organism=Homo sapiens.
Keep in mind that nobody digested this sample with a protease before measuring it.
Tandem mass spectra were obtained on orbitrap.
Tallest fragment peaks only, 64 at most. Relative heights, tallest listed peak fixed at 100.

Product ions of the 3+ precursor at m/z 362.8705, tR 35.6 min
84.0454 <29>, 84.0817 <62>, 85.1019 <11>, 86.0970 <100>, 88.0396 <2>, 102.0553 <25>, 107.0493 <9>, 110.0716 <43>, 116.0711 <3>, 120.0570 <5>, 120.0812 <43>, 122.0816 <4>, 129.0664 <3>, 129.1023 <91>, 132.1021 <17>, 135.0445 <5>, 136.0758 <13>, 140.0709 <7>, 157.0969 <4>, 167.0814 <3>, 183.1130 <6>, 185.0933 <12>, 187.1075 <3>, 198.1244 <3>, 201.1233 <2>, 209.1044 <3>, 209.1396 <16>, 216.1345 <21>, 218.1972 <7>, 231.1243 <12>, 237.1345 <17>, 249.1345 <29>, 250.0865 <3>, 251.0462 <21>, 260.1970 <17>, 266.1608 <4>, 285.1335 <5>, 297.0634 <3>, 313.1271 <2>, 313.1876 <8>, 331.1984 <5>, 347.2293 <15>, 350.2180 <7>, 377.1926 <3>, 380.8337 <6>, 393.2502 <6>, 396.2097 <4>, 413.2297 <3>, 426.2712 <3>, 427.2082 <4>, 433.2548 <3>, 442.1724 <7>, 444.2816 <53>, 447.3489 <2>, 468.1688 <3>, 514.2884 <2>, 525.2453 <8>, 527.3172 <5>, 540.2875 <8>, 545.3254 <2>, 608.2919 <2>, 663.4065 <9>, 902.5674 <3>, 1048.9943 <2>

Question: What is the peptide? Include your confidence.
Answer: KHFETPSKL
Estimated probability: 0.99

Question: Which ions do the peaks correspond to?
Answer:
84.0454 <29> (imm E-H2O), 84.0817 <62> (imm K-NH3), 85.1019 <11> (n/a), 86.0970 <100> (imm L/I), 88.0396 <2> (n/a), 102.0553 <25> (imm E), 107.0493 <9> (n/a), 110.0716 <43> (imm H), 116.0711 <3> (n/a), 120.0570 <5> (n/a), 120.0812 <43> (imm F), 122.0816 <4> (n/a), 129.0664 <3> (n/a), 129.1023 <91> (n/a), 132.1021 <17> (y1), 135.0445 <5> (n/a), 136.0758 <13> (n/a), 140.0709 <7> (n/a), 157.0969 <4> (int. PS-CO), 167.0814 <3> (int. PS-H2O), 183.1130 <6> (n/a), 185.0933 <12> (int. PS), 187.1075 <3> (n/a), 198.1244 <3> (int. SK-H2O), 201.1233 <2> (n/a), 209.1044 <3> (n/a), 209.1396 <16> (n/a), 216.1345 <21> (int. SK), 218.1972 <7> (n/a), 231.1243 <12> (n/a), 237.1345 <17> (n/a), 249.1345 <29> (b2-NH3), 250.0865 <3> (n/a), 251.0462 <21> (n/a), 260.1970 <17> (y2), 266.1608 <4> (b2), 285.1335 <5> (int. HF), 297.0634 <3> (n/a), 313.1271 <2> (n/a), 313.1876 <8> (int. PSK), 331.1984 <5> (n/a), 347.2293 <15> (y3), 350.2180 <7> (n/a), 377.1926 <3> (n/a), 380.8337 <6> (n/a), 393.2502 <6> (n/a), 396.2097 <4> (n/a), 413.2297 <3> (b3), 426.2712 <3> (y4-H2O), 427.2082 <4> (n/a), 433.2548 <3> (n/a), 442.1724 <7> (n/a), 444.2816 <53> (y4), 447.3489 <2> (n/a), 468.1688 <3> (n/a), 514.2884 <2> (n/a), 525.2453 <8> (b4-NH3), 527.3172 <5> (y5-H2O), 540.2875 <8> (n/a), 545.3254 <2> (y5), 608.2919 <2> (n/a), 663.4065 <9> (n/a), 902.5674 <3> (n/a), 1048.9943 <2> (n/a)